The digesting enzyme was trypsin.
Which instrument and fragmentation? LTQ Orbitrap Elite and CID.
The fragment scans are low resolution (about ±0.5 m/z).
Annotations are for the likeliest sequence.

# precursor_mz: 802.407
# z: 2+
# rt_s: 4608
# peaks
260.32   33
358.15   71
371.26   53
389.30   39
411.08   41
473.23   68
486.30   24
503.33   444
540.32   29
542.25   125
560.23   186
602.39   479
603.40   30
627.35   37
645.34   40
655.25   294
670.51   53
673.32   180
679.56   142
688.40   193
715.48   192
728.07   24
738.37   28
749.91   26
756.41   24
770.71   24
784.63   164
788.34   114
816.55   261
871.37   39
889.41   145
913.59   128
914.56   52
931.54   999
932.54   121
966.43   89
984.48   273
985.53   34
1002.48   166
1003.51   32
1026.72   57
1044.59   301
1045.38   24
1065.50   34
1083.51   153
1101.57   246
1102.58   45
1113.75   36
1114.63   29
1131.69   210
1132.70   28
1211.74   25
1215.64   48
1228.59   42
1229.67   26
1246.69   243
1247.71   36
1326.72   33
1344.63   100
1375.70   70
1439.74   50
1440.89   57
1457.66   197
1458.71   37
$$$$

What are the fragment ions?
260.32 = y2 +IK | 389.30 = y3 +E | 503.33 = y4 +N | 602.39 = y5 +V | 715.48 = y6 +I | 816.55 = y7 +T | 931.54 = y8 +D | 1044.59 = y9 +I | 1131.69 = y10 +S | 1246.69 = y11 +D | 1375.70 = y12 +E | 688.40 = y12²⁺ | 358.15 = b3 +DIE | 473.23 = b4 +D | 560.23 = b5 +S | 673.32 = b6 +I | 788.34 = b7 +D | 889.41 = b8 +T | 1002.48 = b9 +I | 1101.57 = b10 +V | 1215.64 = b11 +N | 1344.63 = b12 +E | 1457.66 = b13 +I | 371.26 = y3-H2O | 486.30 = y4-NH3 | 913.59 = y8-H2O | 1026.72 = y9-H2O | 1113.75 = y10-H2O | 1228.59 = y11-H2O | 679.56 = y12-H2O²⁺ | 542.25 = b5-H2O | 655.25 = b6-H2O | 871.37 = b8-H2O | 984.48 = b9-H2O | 1083.51 = b10-H2O | 1326.72 = b12-H2O | 1439.74 = b13-H2O | 645.34 = a6 | 603.40 = y5 iso1 | 932.54 = y8 iso1 | 985.53 = b9-H2O iso1 | 1003.51 = b9 iso1 | 1102.58 = b10 iso1 | 1132.70 = y10 iso1 | 1247.71 = y11 iso1 | 1458.71 = b13 iso1

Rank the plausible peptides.
DIEDSIDTIVNEIK (confidence 99%)

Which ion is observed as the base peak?
That peak, m/z 931.54, is y8: the last 8 residues (DTIVNEIK), charge 1+.

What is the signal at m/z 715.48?
m/z 715.48: y6, the last 6 residues (IVNEIK), charge 1+.